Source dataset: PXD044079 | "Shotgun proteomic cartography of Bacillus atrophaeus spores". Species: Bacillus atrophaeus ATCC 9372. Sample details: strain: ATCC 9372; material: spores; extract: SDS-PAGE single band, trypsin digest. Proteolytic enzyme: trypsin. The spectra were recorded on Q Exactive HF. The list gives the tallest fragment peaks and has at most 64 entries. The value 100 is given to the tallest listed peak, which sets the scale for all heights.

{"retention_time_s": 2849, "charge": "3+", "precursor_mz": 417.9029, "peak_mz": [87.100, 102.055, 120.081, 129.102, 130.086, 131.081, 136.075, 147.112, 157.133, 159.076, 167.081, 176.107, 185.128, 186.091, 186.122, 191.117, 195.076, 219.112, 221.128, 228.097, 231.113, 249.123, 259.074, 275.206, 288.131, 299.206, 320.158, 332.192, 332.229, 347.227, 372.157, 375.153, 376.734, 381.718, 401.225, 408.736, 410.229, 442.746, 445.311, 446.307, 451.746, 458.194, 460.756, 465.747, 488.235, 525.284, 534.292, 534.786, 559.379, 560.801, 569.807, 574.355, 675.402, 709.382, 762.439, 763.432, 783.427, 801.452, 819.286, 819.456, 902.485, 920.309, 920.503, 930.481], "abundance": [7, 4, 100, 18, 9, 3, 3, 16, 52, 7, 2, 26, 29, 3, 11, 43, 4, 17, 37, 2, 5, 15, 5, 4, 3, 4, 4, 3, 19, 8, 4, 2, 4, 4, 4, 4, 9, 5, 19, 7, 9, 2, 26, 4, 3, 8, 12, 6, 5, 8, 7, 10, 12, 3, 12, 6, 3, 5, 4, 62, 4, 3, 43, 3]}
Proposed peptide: IAFTGSTEIGKK
Reliability: 0.99
PTMs: none
Monoisotopic mass: 1250.6871 Da
Precursor mass error: -0.1 ppm
Share of listed intensity explained: 84%
Backbone bonds with an ion: 11 of 11
Protein: Aldehyde dehydrogenase (BATR1942_08325, A0ABM5LXD2)
Protein positions: 240-251
Neutral mass: 1250.687 Da
Order taken from the database: none
Matched peaks: 102.055 immonium E | 120.081 immonium F | 129.102 y1-H2O | 130.086 y1-NH3 | 131.081 TG-CO internal | 147.112 y1 | 157.133 a2 | 159.076 TG internal | 185.128 b2 | 186.122 GK internal | 191.117 AF-CO internal | 219.112 AF internal | 221.128 FT-CO internal | 231.113 FT-H2O internal | 249.123 FT internal | 275.206 y2 | 299.206 IGK internal | 320.158 AFT internal | 332.192 b3 | 332.229 y3 | 375.153 GSTE internal | 381.718 y7^2+ | 401.225 y8-H2O^2+ | 410.229 y8^2+ | 445.311 y4 | 451.746 y9-H2O^2+ | 460.756 y9^2+ | 525.284 y10-H2O^2+ | 534.292 y10^2+ | 560.801 y11-H2O^2+ | 569.807 y11^2+ | 574.355 y5 | 675.402 y6 | 762.439 y7 | 801.452 y8-H2O | 819.456 y8 | 902.485 y9-H2O | 920.503 y9